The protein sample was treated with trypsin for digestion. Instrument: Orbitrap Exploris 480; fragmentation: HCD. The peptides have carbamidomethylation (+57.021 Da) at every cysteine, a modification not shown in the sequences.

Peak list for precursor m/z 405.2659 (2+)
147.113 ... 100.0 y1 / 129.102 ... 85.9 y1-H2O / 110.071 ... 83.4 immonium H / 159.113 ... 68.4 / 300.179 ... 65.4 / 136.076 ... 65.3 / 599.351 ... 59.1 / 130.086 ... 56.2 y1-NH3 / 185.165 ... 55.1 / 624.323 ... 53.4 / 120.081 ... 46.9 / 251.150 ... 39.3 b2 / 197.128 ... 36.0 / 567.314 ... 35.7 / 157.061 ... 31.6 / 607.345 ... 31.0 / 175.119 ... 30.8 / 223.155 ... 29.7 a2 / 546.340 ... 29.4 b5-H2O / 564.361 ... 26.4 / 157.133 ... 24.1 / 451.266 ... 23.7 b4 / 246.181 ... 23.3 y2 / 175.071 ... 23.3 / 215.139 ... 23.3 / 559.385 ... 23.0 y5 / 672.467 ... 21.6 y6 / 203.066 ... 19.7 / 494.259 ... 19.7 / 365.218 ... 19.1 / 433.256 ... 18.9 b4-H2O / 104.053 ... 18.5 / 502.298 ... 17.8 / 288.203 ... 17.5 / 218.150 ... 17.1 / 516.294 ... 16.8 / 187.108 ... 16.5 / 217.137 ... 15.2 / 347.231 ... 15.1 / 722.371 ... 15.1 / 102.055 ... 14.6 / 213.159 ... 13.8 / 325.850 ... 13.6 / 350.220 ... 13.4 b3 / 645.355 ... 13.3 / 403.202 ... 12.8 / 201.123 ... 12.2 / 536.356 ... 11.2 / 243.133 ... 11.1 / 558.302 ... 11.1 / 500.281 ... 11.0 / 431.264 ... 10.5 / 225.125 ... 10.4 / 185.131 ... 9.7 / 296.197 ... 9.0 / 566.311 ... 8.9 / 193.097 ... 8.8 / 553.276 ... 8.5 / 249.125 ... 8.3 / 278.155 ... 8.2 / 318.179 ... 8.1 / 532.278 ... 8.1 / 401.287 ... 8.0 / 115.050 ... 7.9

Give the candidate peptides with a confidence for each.
HLVTIVK (99%)
Likely interfering peptide: VIPALNGK [z=2] - b2 213.159; y3 318.179; y4 431.264; y5 502.298; y6 599.351